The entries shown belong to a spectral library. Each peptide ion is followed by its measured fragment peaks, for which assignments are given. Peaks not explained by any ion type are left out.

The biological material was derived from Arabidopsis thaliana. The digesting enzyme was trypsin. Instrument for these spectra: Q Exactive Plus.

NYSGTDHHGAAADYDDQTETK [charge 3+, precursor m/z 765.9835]
- 230.1502; 86 <y2-H2O>
- 248.1604; 191 <y2>
- 250.1180; 999 <a2>
- 260.1056; 165 <b2-H2O>
- 261.0856; 108 <b2-NH3>
- 278.1133; 214 <b2>
- 359.1925; 99 <y3-H2O>
- 365.1462; 76 <b3>
- 478.2522; 91 <y4>
- 606.3052; 107 <y5>
- 721.3330; 86 <y6>
- 761.3224; 102 <y14 2+>
- 829.8549; 61 <y15 2+>
- 836.3585; 165 <y7>
- 966.3981; 72 <y18 2+>
- 999.4267; 184 <y8>
- 1009.9272; 283 <y19 2+>
- 1096.4531; 84 <y9-H2O>
- 1114.4572; 155 <y9>
- 1185.4877; 121 <y10>
- 1384.5789; 159 <y13>
Confidence: 99%

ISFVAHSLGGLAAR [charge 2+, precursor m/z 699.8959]
- 110.0715; 617 <imm. H>
- 120.0808; 835 <imm. F>
- 173.1282; 137 <a2>
- 175.1187; 392 <y1>
- 201.1229; 237 <b2>
- 209.1031; 123 <int AH>
- 235.1077; 108 <int SF>
- 330.1803; 556 <b3-H2O>
- 334.1752; 150 <int SFV>
- 348.1928; 289 <b3>
- 405.2120; 188 <int SFVA>
- 432.2441; 126 <y9-H2O 2+>
- 441.2512; 415 <y9 2+>
- 467.7615; 99 <y10-H2O 2+>
- 468.2475; 153 <y10-NH3 2+>
- 476.7668; 159 <y10 2+>
- 526.3012; 200 <y11 2+>
- 544.3213; 323 <y6>
- 599.8316; 143 <y12 2+>
- 643.3575; 219 <y13 2+>
- 655.3519; 148 <b6>
- 657.4028; 370 <y7>
- 690.8867; 344 <precursor-H2O 2+>
- 691.3773; 191 <precursor-NH3 2+>
- 742.3844; 96 <b7>
- 744.4351; 999 <y8>
- 881.4940; 957 <y9>
- 952.5316; 969 <y10>
- 1051.5890; 197 <y11>
Confidence: 99%

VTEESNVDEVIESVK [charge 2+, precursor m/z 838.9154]
- 129.1021; 175 <y1-H2O>
- 130.0857; 81 <y1-NH3>
- 147.1126; 199 <y1>
- 173.1283; 423 <a2>
- 183.1126; 458 <b2-H2O>
- 201.1233; 423 <b2>
- 202.0815; 65 <int SN>
- 203.1022; 95 <int TE-CO>
- 213.0866; 104 <int TE-H2O>
- 231.0977; 279 <int TE>
- 241.0818; 116 <int EE-H2O>
- 246.1805; 68 <y2>
- 259.0925; 210 <int EE>
- 312.1549; 416 <b3-H2O>
- 330.1673; 113 <b3>
- 333.2121; 265 <y3>
- 344.1452; 80 <int VDE>
- 360.1378; 255 <int TEE>
- 447.1724; 99 <int TEES>
- 459.2098; 135 <b4>
- 462.2548; 303 <y4>
- 575.3414; 480 <y5>
- 642.2774; 72 <b6-H2O>
- 643.2629; 59 <b6-NH3>
- 660.2838; 100 <b6>
- 674.4115; 173 <y6>
- 759.3467; 73 <b7>
- 803.4518; 200 <y7>
- 830.4146; 111 <precursor-NH3 2+>
- 900.4565; 70 <y8-H2O>
- 918.4762; 999 <y8>
- 1017.5479; 376 <y9>
- 1102.5089; 53 <b10>
- 1131.5859; 414 <y10>
- 1200.6248; 53 <y11-H2O>
- 1218.6199; 826 <y11>
- 1329.6617; 87 <y12-H2O>
- 1347.6654; 381 <y12>
- 1458.6985; 59 <y13-H2O>
- 1476.7147; 296 <y13>
- 1577.7662; 71 <y14>
Confidence: 99%

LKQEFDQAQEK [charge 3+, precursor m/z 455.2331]
- 101.0714; 297 <imm. Q>
- 102.0553; 232 <imm. E>
- 120.0810; 682 <imm. F>
- 129.1024; 999 <y1-H2O>
- 130.0864; 228 <y1-NH3>
- 147.1127; 392 <y1>
- 242.1868; 126 <b2>
- 258.1455; 179 <y2-H2O>
- 276.1550; 236 <y2>
- 386.2026; 134 <y3-H2O>
- 387.1883; 180 <y3-NH3>
- 404.2151; 120 <y3>
- 475.2522; 360 <y4>
- 586.2843; 316 <y5-NH3>
- 603.3120; 169 <y5>
- 718.3388; 172 <y6>
Confidence: 99%